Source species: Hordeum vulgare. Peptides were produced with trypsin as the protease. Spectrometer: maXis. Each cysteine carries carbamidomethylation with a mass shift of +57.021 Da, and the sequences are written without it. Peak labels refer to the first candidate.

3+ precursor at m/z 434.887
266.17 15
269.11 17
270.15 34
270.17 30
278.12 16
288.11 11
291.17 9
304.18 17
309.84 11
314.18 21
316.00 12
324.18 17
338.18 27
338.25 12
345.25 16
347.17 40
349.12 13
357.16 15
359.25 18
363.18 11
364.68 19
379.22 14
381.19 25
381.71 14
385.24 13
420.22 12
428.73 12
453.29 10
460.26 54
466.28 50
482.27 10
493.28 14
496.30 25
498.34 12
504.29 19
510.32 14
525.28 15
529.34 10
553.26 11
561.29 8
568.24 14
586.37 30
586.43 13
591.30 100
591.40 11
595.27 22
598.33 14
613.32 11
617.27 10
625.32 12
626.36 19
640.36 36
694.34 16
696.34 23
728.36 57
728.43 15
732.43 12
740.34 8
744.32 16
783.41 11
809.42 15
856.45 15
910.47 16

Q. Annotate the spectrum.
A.
347.17: y3 +DGR
460.26: y4 +I
591.30: y5 +M
728.36: y6 +H
364.68: y6^2
856.45: y7 +K
428.73: y7^2
420.22: y7-NH3^2
694.34: b6-H2O

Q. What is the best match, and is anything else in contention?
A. VTMDKHMIDGR
Confidence: 0.90

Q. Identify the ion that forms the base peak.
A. m/z 591.30 is due to y5, that is, the last 5 residues (MIDGR), charge 1+.

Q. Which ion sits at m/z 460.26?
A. m/z 460.26 = y4; the last 4 residues (IDGR), charge 1+.